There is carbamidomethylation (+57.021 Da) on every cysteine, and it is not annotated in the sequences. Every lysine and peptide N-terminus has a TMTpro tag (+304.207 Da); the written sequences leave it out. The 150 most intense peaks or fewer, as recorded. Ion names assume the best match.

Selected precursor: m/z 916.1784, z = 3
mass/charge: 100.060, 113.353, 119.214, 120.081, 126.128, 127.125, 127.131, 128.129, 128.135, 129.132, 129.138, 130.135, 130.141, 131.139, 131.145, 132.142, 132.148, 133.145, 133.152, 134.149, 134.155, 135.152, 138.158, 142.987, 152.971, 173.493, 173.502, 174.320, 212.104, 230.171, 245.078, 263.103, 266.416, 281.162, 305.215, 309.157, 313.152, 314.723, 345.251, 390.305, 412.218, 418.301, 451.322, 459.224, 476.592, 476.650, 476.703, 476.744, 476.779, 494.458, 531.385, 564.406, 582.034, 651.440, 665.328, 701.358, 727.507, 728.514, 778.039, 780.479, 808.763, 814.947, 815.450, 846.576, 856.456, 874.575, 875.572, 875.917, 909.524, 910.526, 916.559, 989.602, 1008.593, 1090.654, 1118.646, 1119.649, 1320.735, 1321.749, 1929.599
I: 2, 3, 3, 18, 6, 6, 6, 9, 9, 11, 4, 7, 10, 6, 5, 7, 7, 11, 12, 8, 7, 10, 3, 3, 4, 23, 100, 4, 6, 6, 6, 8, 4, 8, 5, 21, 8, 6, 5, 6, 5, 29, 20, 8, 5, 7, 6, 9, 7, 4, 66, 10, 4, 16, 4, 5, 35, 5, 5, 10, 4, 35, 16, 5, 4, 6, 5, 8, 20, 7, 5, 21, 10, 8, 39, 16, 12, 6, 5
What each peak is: 451.322 = y1, 564.406 = y2, 651.440 = y3, 780.479 = y4, 909.524 = y5, 1008.593 = y6, 1320.735 = y9, 814.947 = y12^2, 418.301 = b1, 531.385 = b2, 727.507 = b4, 874.575 = b5, 989.602 = b6, 1118.646 = b7, 390.305 = a1, 846.576 = a5, 1090.654 = a7, 212.104 = int(PN), 245.078 = int(DE), 263.103 = int(FD), 309.157 = int(PPN), 313.152 = int(NPT), 412.218 = int(PTNV), 459.224 = int(PVFD), 120.081 = imm F, 305.215 = intact tag, 126.128 = reporter, 127.125 = reporter, 127.131 = reporter, 128.129 = reporter, 128.135 = reporter, 129.132 = reporter, 129.138 = reporter, 130.135 = reporter, 130.141 = reporter, 131.139 = reporter, 131.145 = reporter, 132.142 = reporter, 132.148 = reporter, 133.145 = reporter, 133.152 = reporter, 134.149 = reporter, 134.155 = reporter, 135.152 = reporter, 728.514 = b4 isotope, 815.450 = y12^2 isotope, 875.572 = b5 isotope, 910.526 = y5 isotope, 1119.649 = b7 isotope, 1321.749 = y9 isotope
Peptide call: ILPVFDEPPNPTNVEESLK 0.99
Modified residues: only the fixed ones | Chemical formula: C113[13C]14H202N24[15N]4O38 | Calculated mass: 2745.5086 Da | Bond coverage: 13 of 18 | Protein match: Tropomodulin-3 (Tmod3, Q9JHJ0) | Taxon: Mus musculus | Neutral mass: 2745.513 Da

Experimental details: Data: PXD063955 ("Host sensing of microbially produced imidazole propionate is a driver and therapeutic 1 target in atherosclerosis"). Species: Mus musculus. The protein sample was treated with trypsin for digestion. Precursors were fragmented using HCD; instrument: Orbitrap Fusion.